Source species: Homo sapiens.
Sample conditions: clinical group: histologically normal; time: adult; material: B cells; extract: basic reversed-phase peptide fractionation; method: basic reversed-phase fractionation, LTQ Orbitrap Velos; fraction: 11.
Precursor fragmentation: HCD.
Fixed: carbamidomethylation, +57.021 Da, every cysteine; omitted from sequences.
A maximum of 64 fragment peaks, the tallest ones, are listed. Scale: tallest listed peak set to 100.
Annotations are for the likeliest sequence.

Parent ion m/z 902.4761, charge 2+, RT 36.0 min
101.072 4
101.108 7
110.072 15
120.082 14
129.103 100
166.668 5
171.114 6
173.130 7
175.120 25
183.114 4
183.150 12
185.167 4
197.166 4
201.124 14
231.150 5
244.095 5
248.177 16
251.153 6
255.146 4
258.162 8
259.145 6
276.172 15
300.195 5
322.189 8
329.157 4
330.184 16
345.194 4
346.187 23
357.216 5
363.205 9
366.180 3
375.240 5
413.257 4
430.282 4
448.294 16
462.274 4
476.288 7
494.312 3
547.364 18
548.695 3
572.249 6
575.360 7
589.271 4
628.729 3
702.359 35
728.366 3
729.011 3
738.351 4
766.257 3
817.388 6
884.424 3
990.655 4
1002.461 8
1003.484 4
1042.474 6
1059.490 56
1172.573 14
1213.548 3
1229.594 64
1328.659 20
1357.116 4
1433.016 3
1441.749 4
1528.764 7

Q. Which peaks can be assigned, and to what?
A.
- 175.12: y1 +R
- 346.19: y3 +GN
- 589.27: y5 +NE
- 702.36: y6 +L
- 817.39: y7 +D
- 1002.46: y9 +GQ
- 1059.49: y10 +G
- 1172.57: y11 +I
- 1229.59: y12 +G
- 1328.66: y13 +V
- 1441.75: y14 +L
- 1528.76: y15 +S
- 276.17: b2 +KF
- 363.21: b3 +S
- 476.29: b4 +L
- 575.36: b5 +V
- 329.16: y3-17
- 572.25: y5-17
- 1042.47: y10-17
- 258.16: b2-18
- 259.15: b2-17
- 345.19: b3-18
- 101.11: a1
- 248.18: a2
- 448.29: a4
- 547.36: a5
- 171.11: internal GI
- 173.13: internal SL-28
- 183.11: internal SL-18
- 201.12: internal SL
- 244.10: internal QD
- 300.20: internal SLV
- 357.22: internal SLVG
- 101.07: Q immonium
- 120.08: F immonium

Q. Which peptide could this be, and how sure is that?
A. KFSLVGIGGQDLNEGNR
Confidence: 99%

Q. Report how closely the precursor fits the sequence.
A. Referenced to the computed m/z of 902.4710, the error is +5.6 ppm.

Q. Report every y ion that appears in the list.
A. y1, y3, y5, y6, y7, y9, y10, y11, y12, y13, y14 and y15.

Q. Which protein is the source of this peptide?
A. Plastin-2 (LCP1, P13796), residues 472 to 488.